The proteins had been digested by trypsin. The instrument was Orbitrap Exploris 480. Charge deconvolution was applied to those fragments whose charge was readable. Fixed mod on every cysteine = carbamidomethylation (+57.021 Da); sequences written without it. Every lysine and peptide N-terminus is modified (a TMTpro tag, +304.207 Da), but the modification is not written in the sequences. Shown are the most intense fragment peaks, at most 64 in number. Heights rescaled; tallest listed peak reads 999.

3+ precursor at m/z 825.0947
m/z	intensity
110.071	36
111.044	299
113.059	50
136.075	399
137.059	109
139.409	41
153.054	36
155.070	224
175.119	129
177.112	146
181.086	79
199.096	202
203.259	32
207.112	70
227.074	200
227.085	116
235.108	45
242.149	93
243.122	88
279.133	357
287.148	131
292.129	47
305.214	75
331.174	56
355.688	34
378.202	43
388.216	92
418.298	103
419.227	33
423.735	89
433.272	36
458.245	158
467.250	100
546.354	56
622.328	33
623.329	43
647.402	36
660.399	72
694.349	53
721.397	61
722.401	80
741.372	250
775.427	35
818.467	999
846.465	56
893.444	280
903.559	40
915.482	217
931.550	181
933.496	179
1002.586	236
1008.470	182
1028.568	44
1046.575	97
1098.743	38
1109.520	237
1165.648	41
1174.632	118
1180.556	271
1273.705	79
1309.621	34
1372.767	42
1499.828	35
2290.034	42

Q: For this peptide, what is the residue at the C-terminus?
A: The residue is arginine (R).

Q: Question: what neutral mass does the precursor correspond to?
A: 2472.262 Da, found by subtracting 1.00728 from the m/z and multiplying the difference by 3.

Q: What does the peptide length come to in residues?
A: Residue count: 20.

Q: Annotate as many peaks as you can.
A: 175.119 y1, 622.328 y5, 721.397 y6, 893.444 y8, 1008.470 y9, 1109.520 y10, 1180.556 y11, 418.298 b1, 546.354 b2, 647.402 b3, 818.467 b5, 931.550 b6, 1002.586 b7, 1165.648 b8, 903.559 a6, 207.112 int. AY-28, 235.108 int. AY, 242.149 int. GLA, 292.129 int. YQ, 136.075 immonium Y, 305.214 intact tag

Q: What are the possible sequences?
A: LQTNGLAYQATDGDVNYAVR
ID confidence: almost certain, 99%
Competing matches: none in contention

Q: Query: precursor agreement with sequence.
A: Error in ppm: +2.1 (calculated m/z 825.0929).

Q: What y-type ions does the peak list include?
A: y1, y5, y6, y8, y9, y10 and y11.

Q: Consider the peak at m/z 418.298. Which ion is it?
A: m/z 418.298 represents b1, namely the first residue (L), charge 1+.